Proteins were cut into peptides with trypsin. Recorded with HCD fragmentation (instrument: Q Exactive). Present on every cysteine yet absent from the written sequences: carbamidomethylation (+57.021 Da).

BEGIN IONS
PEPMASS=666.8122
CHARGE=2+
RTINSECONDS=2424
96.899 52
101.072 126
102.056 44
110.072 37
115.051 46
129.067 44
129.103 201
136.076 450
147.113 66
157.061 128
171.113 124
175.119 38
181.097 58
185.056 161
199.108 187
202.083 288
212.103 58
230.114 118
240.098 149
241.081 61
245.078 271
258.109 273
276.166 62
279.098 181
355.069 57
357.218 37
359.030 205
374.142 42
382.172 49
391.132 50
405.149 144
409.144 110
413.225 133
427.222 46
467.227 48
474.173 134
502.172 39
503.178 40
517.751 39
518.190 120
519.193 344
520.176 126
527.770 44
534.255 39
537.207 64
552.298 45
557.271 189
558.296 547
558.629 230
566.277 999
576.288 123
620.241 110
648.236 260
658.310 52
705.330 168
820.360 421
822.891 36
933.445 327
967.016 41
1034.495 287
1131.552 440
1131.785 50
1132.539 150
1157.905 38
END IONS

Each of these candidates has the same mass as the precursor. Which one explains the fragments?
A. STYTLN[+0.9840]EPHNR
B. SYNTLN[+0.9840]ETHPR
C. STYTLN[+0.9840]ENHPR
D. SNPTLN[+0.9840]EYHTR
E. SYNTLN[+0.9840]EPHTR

D
A count of matched b and y ions gives 2 for A, 1 for B, 2 for C, 13 for D and 3 for E.

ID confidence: secure, 99%
Marked peaks: y1 at 175.12 | y2 at 276.17 | y3 at 413.23 | y4 at 576.29 | y5 at 705.33 | y6 at 820.36 | y7 at 933.45 | y7 2+ at 467.23 | y8 at 1034.50 | y8 2+ at 517.75 | y9 at 1131.55 | y9 2+ at 566.28 | b2 at 202.08 | y9-H2O 2+ at 557.27 | b2-NH3 at 185.06 | b4-H2O at 382.17 | internal PT-CO at 171.11 | internal PT-H2O at 181.10 | internal PT at 199.11 | internal NP at 212.10 | internal N[+0.9840]E at 245.08 | internal PTLN[+0.9840] at 427.22 | immonium E at 102.06 | immonium H at 110.07 | immonium Y at 136.08